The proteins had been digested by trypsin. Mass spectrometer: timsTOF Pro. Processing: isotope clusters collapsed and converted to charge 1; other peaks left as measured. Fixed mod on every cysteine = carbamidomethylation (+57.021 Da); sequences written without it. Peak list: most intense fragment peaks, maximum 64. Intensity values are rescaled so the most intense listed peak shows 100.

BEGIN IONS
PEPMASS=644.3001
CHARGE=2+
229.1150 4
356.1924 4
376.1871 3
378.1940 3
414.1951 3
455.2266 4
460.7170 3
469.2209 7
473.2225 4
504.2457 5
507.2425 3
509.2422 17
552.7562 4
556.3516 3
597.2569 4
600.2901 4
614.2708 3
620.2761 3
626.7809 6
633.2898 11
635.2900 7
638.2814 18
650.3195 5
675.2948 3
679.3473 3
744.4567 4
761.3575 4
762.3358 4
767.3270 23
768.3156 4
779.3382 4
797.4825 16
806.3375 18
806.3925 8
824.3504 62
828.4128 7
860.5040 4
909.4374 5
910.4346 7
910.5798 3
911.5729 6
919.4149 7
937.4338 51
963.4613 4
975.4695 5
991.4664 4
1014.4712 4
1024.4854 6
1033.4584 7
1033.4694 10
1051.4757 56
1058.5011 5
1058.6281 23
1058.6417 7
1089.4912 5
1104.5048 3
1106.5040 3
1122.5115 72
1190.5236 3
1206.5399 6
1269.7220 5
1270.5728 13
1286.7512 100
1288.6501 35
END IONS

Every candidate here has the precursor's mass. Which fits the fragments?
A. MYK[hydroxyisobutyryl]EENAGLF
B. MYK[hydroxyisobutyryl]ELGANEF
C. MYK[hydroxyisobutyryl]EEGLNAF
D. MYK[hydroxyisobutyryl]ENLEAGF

Answer: C, MYK[hydroxyisobutyryl]EEGLNAF.

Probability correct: 0.90
Fragment assignments: y6 650.3195 | b3 509.2422 | b4 638.2814 | b5 767.3270 | b6 824.3504 | b7 937.4338 | b7++ 469.2209 | b8 1051.4757 | b9 1122.5115 | y5-NH3 504.2457 | y6-NH3 633.2898 | y7-NH3 762.3358 | y8-H2O 975.4695 | b4-H2O 620.2761 | b6-H2O 806.3375 | b7-H2O 919.4149 | b8-H2O 1033.4694 | b9-H2O 1104.5048 | b9-H2O++ 552.7562 | a7 909.4374 | precursor-H2O++ 635.2900 | internal GLNA 356.1924 | internal EGLN 414.1951 | internal K[hydroxyisobutyryl]EE 473.2225 | internal YK[hydroxyisobutyryl]E 507.2425